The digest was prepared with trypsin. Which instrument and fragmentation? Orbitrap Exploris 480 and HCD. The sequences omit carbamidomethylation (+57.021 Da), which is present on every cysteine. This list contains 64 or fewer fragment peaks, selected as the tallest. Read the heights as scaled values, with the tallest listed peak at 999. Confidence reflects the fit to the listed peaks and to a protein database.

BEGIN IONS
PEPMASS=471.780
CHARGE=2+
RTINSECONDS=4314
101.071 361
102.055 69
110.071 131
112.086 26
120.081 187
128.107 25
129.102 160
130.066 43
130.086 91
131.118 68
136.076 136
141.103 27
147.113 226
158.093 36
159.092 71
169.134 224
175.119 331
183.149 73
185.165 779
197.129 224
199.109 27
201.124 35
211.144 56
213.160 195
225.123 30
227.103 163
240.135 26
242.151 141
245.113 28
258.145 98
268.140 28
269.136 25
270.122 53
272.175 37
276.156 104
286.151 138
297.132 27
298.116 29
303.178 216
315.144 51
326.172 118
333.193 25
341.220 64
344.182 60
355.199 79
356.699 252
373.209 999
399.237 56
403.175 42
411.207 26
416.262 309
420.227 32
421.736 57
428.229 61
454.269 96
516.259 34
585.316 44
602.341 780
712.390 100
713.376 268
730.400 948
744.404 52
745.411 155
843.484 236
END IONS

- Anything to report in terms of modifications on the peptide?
  None to report.

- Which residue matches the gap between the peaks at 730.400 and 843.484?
  The interval measures 113.084 and matches leucine or isoleucine (L/I), residue mass 113.084.

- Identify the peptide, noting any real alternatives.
  VLQWIQR
Match confidence: 99%

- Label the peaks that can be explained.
  175.12 [y1] | 303.18 [y2] | 416.26 [y3] | 602.34 [y4] | 730.40 [y5] | 843.48 [y6] | 213.16 [b2] | 341.22 [b3] | 158.09 [y1-NH3] | 286.15 [y2-NH3] | 399.24 [y3-NH3] | 585.32 [y4-NH3] | 713.38 [y5-NH3] | 185.17 [a2] | 242.15 [LQ internal] | 315.14 [QW internal] | 428.23 [LQW internal] | 101.07 [imm. Q] | 112.09 [imm. R-NH3] | 159.09 [imm. W]

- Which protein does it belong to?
  Phosphoserine aminotransferase (692964, Q2F5M8), residues 249 to 255.

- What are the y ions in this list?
  y1, y2, y3, y4, y5 and y6.

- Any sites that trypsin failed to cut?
  No missed sites.

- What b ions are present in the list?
  b2 and b3.